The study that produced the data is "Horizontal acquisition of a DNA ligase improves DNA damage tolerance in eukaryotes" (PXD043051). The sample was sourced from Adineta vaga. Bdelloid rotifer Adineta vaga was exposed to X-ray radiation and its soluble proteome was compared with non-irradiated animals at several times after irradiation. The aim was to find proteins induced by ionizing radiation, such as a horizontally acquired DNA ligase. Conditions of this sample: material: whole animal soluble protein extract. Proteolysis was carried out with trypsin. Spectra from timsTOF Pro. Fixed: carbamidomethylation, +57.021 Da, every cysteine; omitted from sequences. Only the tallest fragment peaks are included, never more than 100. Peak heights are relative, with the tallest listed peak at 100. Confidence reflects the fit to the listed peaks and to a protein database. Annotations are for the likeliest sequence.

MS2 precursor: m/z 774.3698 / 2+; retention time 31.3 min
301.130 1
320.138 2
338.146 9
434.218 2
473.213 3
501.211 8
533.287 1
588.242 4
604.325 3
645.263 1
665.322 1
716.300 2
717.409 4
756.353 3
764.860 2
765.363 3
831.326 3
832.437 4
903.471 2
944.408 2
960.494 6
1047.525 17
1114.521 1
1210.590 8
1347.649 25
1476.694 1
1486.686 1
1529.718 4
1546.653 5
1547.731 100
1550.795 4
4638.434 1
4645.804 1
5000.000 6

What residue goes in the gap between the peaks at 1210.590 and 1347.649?
Taking the difference yields 137.059, in agreement with histidine (H), residue mass 137.059.

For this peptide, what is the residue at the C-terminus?
Arginine, i.e. R.

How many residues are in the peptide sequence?
14 residues in total.

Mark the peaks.
434.218,y3
533.287,y4
604.325,y5
717.409,y6
832.437,y7
903.471,y8
960.494,y9
1047.525,y10
1210.590,y11
1347.649,y12
1476.694,y13
338.146,b3
501.211,b4
588.242,b5
645.263,b6
716.300,b7
831.326,b8
944.408,b9
1114.521,b11
665.322,y12-H2O++
320.138,b3-H2O
473.213,a4
765.363,p-H2O++
1547.731,p
301.130,int HY

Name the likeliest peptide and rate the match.
AEHYSGADIAVVCR 99%

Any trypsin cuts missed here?
No missed cleavages.